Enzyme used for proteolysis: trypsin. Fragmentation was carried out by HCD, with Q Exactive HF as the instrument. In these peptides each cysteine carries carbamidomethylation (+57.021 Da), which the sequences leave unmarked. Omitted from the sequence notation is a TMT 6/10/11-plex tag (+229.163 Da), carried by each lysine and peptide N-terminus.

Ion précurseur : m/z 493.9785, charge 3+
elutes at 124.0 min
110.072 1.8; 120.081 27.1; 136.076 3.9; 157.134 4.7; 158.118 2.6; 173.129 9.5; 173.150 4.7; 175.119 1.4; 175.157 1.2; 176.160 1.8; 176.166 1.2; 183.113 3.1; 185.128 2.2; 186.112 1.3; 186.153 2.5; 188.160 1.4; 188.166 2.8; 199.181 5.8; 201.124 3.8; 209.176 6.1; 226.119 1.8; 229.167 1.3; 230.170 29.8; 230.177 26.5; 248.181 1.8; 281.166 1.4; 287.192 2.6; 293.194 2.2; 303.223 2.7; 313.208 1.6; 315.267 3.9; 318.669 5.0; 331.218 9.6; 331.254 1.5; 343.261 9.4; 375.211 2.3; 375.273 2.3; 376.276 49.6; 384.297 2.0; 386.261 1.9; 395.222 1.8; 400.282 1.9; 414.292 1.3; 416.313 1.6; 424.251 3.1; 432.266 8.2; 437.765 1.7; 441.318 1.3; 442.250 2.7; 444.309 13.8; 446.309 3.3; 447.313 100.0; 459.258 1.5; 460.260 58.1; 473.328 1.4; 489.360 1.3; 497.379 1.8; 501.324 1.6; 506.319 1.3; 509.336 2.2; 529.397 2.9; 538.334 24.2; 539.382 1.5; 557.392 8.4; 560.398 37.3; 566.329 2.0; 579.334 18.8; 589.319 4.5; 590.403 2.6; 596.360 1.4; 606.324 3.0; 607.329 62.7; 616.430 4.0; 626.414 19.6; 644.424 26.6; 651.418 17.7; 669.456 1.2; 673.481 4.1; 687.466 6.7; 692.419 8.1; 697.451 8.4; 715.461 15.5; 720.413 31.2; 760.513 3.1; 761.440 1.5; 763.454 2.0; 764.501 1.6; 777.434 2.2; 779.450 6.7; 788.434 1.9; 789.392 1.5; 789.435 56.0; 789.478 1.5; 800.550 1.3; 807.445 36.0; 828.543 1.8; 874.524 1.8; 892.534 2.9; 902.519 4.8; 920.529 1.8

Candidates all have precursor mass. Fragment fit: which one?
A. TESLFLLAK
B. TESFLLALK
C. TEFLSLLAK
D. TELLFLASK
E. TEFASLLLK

C, peptide TEFLSLLAK. Matched ions (b and y): 8 for A, 8 for B, 11 for C, 3 for D and 5 for E.

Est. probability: 99%
Fragment ions: 447.313 = y2 | 607.329 = b3 | 460.260 = b2 | 789.435 = b5-H2O | 376.276 = y1 | 560.398 = y3 | 807.445 = b5 | 720.413 = b4 | 230.170 = whole tag | 120.081 = immonium F | 579.334 = a3 | 331.218 = b1 | 173.129 = LS-CO internal | 432.266 = a2 | 692.419 = a4 | 779.450 = a5 | 902.519 = b6-H2O | 157.134 = LA-CO internal | 589.319 = b3-H2O | 673.481 = y4 | 201.124 = LS internal | 760.513 = y5 | 183.113 = LS-H2O internal | 892.534 = a6 | 303.223 = a1 | 442.250 = b2-H2O | 185.128 = LA internal | 920.529 = b6